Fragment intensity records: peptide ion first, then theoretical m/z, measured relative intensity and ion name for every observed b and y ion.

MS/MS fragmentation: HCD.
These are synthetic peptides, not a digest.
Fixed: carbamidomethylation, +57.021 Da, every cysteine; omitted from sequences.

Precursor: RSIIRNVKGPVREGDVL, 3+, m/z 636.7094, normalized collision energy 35
#1 132.102/44.4 (y1)
#2 231.170/12.2 (y2)
#3 313.708/64.0 (b5^2+)
#4 357.224/8.1 (b3)
#5 370.730/36.9 (b6^2+)
#6 420.264/11.1 (b7^2+)
#7 470.309/20.5 (b4)
#8 484.312/32.5 (b8^2+)
#9 512.822/11.9 (b9^2+)
#10 535.304/20.9 (y10^2+)
#11 610.883/13.8 (b11^2+)
#12 832.994/14.9 (y15^2+)
#13 876.510/55.8 (y16^2+)
#14 884.484/38.1 (y8)
#15 941.505/100.0 (y9)
#16 1069.600/34.5 (y10)
#17 1168.668/18.0 (y11)
#18 1282.711/20.1 (y12)

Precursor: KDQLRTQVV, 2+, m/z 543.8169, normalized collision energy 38
#1 118.086/7.8 (y1)
#2 217.155/9.2 (y2)
#3 244.129/9.8 (b2)
#4 321.190/1.2 (b5^2+)
#5 371.714/6.2 (b6^2+)
#6 372.188/1.8 (b3)
#7 435.743/20.0 (b7^2+)
#8 446.261/1.0 (y4)
#9 485.272/10.9 (b4)
#10 485.277/10.9 (b8^2+)
#11 602.362/15.0 (y5)
#12 641.373/5.3 (b5)
#13 715.446/24.6 (y6)
#14 843.505/61.3 (y7)
#15 870.479/21.5 (b7)
#16 958.532/100.0 (y8)
#17 969.548/7.1 (b8)

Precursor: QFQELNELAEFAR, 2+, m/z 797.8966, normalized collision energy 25
#1 175.119/14.7 (y1)
#2 246.156/19.8 (y2)
#3 276.134/39.2 (b2)
#4 393.224/38.3 (y3)
#5 404.193/22.0 (b3)
#6 475.241/0.9 (y8^2+)
#7 522.267/44.0 (y4)
#8 531.783/1.5 (y9^2+)
#9 533.235/16.7 (b4)
#10 593.304/65.9 (y5)
#11 596.304/1.4 (y10^2+)
#12 646.320/10.6 (b5)
#13 660.333/12.8 (y11^2+)
#14 706.388/48.4 (y6)
#15 733.867/6.5 (y12^2+)
#16 760.362/3.6 (b6)
#17 835.431/36.4 (y7)
#18 889.405/3.7 (b7)
#19 949.474/100.0 (y8)
#20 1002.489/2.8 (b8)
#21 1062.558/49.5 (y9)
#22 1073.526/3.6 (b9)
#23 1191.600/46.2 (y10)
#24 1202.569/1.5 (b10)
#25 1319.659/40.5 (y11)
#26 1349.637/0.9 (b11)
#27 1420.674/0.5 (b12)
#28 1466.727/2.8 (y12)

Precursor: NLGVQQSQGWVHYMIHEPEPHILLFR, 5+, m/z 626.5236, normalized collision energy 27
#1 175.119/7.7 (y1)
#2 228.134/81.2 (b2)
#3 285.156/60.9 (b3)
#4 342.203/4.2 (y8^3+)
#5 384.224/12.0 (b4)
#6 399.753/7.3 (y6^2+)
#7 435.271/13.9 (y3)
#8 448.279/100.0 (y7^2+)
#9 463.254/6.6 (y11^3+)
#10 512.283/6.4 (b5)
#11 548.355/19.9 (y4)
#12 561.327/48.8 (y9^2+)
#13 644.670/26.7 (y15^3+)
#14 661.440/18.5 (y5)
#15 677.693/19.1 (y16^3+)
#16 694.378/20.2 (y11^2+)
#17 739.719/6.2 (y17^3+)
#18 749.365/8.3 (b13^2+)
#19 750.920/4.8 (y12^2+)
#20 758.726/55.5 (y18^3+)
#21 801.412/12.6 (y19^3+)
#22 816.440/10.1 (y13^2+)
#23 830.423/53.6 (y20^3+)
#24 873.109/33.5 (y21^3+)
#25 895.551/19.5 (y7)
#26 897.972/11.7 (y14^2+)
#27 915.795/11.5 (y22^3+)
#28 966.501/14.1 (y15^2+)
#29 1004.478/15.8 (b17^2+)
#30 1016.035/8.5 (y16^2+)
#31 1121.647/29.2 (y9)
#32 1137.586/6.9 (y18^2+)

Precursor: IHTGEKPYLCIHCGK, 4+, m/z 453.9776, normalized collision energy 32
#1 147.113/13.8 (y1)
#2 204.134/12.8 (y2)
#3 251.116/13.4 (y4^2+)
#4 251.150/100.0 (b2)
#5 307.658/5.4 (y5^2+)
#6 347.191/1.6 (b9^3+)
#7 352.198/12.2 (b3)
#8 364.165/61.3 (y3)
#9 382.208/1.4 (b7^2+)
#10 383.184/68.5 (y9^3+)
#11 387.673/18.4 (y6^2+)
#12 409.219/5.7 (b4)
#13 425.883/4.5 (y10^3+)
#14 444.215/31.6 (y7^2+)
#15 463.740/6.0 (b8^2+)
#16 487.904/7.4 (y12^3+)
#17 501.224/70.7 (y4)
#18 521.587/28.7 (y13^3+)
#19 525.747/29.5 (y8^2+)
#20 538.262/13.3 (b5)
#21 567.273/22.8 (y14^3+)
#22 574.273/87.4 (y9^2+)
#23 600.298/5.2 (b10^2+)
#24 614.308/34.1 (y5)
#25 638.320/11.1 (y10^2+)
#26 666.357/5.7 (b6)
#27 731.352/12.4 (y12^2+)
#28 774.339/74.0 (y6)
#29 781.876/5.9 (y13^2+)
#30 887.423/44.6 (y7)
#31 1050.486/20.4 (y8)
#32 1147.539/22.8 (y9)

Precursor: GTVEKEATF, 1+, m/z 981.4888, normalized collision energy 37
#1 159.076/33.1 (b2)
#2 258.145/100.0 (b3)
#3 267.134/18.3 (y2)
#4 387.187/75.1 (b4)
#5 515.282/13.7 (b5)
#6 595.309/26.0 (y5)
#7 644.325/75.6 (b6)
#8 715.362/26.7 (b7)